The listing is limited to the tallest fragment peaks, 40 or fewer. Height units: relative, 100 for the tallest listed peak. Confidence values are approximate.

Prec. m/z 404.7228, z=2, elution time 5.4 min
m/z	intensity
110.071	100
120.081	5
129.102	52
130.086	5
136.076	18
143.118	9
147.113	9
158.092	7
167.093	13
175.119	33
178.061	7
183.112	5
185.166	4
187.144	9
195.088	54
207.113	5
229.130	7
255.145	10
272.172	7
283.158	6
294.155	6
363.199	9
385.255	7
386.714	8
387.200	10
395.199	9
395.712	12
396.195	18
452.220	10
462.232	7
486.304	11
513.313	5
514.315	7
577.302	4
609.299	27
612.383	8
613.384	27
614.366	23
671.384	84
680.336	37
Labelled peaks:
mz,ion
110.071,imm. H
158.092,y1-NH3
167.093,a2
175.119,y1
195.088,b2
255.145,y2-NH3
272.172,y2
385.255,y3
486.304,y4
614.366,y5
671.384,y6
Candidate sequences:
  HGQTIPR [99%]
Error: -5.1 ppm
Intensity explained: 50%
Cleavages seen: 6 of 6
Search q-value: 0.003
Residues the ladder does not order: none

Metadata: The biological material was derived from Scophthalmus maximus. Proteins were digested with trypsin. The peptide ions were fragmented by HCD; the mass spectrometer was Q Exactive HF.